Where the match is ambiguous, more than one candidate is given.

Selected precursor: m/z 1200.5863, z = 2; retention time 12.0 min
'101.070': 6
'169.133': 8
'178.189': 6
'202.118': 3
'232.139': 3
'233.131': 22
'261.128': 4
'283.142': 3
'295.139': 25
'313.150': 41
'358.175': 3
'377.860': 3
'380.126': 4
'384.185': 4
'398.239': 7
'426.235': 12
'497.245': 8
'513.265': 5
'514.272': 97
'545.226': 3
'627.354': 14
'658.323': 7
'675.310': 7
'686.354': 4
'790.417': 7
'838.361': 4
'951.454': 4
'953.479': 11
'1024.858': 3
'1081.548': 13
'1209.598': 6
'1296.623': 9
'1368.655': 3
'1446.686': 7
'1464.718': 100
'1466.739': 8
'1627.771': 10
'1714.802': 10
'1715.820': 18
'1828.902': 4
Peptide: M[Oxidation]IPSQISYPASQGAYYIPGQGR
Certainty: 99%
Formula: C107H162N28O33S
Theoretical neutral mass: 2399.1580 Da
Error: +0.0 ppm
Intensity explained: 86%
Bonds covered: 13 of 21
Measured neutral mass: 2399.158 Da
Residues the ladder does not order: M1-I2, S4-I6, P9-A10, G13-A14, P18-Q20, G21-R22
Peak annotations: 1464.718 = y(14), 514.272 = y(5), 313.150 = internal PSQ, 295.139 = internal PSQ-H2O, 233.131 = a(2), 1715.820 = y(16) isotope, 627.354 = y(6), 1081.548 = y(10), 426.235 = internal IPSQ, 953.479 = y(8), 1714.802 = y(16), 1627.771 = y(15), 1296.623 = y(12), 497.245 = y(5)-NH3, 790.417 = y(7), 1446.686 = y(14)-H2O, 1209.598 = y(11), 101.070 = immonium Q, 513.265 = internal PSQIS, 686.354 = b(6), 384.185 = internal PASQ, 261.128 = b(2), 358.175 = b(3), 232.139 = y(2), 283.142 = internal PGQ

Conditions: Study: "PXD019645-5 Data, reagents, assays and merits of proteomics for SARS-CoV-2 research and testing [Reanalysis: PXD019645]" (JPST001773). The protease used was trypsin. Analysis was carried out on Orbitrap Fusion Lumos.